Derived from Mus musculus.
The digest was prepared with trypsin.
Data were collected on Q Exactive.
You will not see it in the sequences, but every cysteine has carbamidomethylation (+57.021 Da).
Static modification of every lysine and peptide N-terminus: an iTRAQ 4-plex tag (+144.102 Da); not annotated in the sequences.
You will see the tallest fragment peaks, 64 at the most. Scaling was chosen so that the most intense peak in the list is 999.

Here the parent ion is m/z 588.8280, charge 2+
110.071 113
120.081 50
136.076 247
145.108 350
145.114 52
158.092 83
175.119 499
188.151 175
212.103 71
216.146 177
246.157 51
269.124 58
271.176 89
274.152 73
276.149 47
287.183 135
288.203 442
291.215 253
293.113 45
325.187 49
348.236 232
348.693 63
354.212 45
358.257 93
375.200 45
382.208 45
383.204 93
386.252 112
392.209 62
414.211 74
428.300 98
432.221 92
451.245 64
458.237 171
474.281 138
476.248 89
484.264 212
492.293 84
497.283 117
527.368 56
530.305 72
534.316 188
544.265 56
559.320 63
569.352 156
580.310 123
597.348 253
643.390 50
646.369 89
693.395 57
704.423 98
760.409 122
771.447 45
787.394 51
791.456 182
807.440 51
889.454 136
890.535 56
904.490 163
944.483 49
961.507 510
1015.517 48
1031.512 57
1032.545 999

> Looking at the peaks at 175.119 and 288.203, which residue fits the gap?
The interval measures 113.084 and matches leucine or isoleucine (L/I), residue mass 113.084.

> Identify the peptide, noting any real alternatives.
AGPNIYELR 0.99

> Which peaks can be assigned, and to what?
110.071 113 n/a
120.081 50 n/a
136.076 247 immonium Y
145.108 350 cleaved tag
145.114 52 n/a
158.092 83 y1-NH3
175.119 499 y1
188.151 175 a1
212.103 71 n/a
216.146 177 b1
246.157 51 n/a
269.124 58 internal-GPN
271.176 89 y2-NH3
274.152 73 n/a
276.149 47 n/a
287.183 135 n/a
288.203 442 y2
291.215 253 n/a
293.113 45 n/a
325.187 49 internal-PNI
348.236 232 n/a
348.693 63 n/a
354.212 45 n/a
358.257 93 n/a
375.200 45 n/a
382.208 45 internal-GPNI
383.204 93 n/a
386.252 112 n/a
392.209 62 n/a
414.211 74 n/a
428.300 98 n/a
432.221 92 n/a
451.245 64 n/a
458.237 171 n/a
474.281 138 n/a
476.248 89 n/a
484.264 212 b4
492.293 84 n/a
497.283 117 n/a
527.368 56 n/a
530.305 72 n/a
534.316 188 n/a
544.265 56 n/a
559.320 63 n/a
569.352 156 a5
580.310 123 y4
597.348 253 b5
643.390 50 n/a
646.369 89 n/a
693.395 57 y5
704.423 98 n/a
760.409 122 b6
771.447 45 n/a
787.394 51 n/a
791.456 182 n/a
807.440 51 y6
889.454 136 b7
890.535 56 n/a
904.490 163 y7
944.483 49 y8-NH3
961.507 510 y8
1015.517 48 n/a
1031.512 57 n/a
1032.545 999 n/a

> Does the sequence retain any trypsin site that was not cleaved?
Missed sites: 0.

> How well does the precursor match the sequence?
The theoretical value, m/z 588.8283, yields a relative error of -0.5 ppm.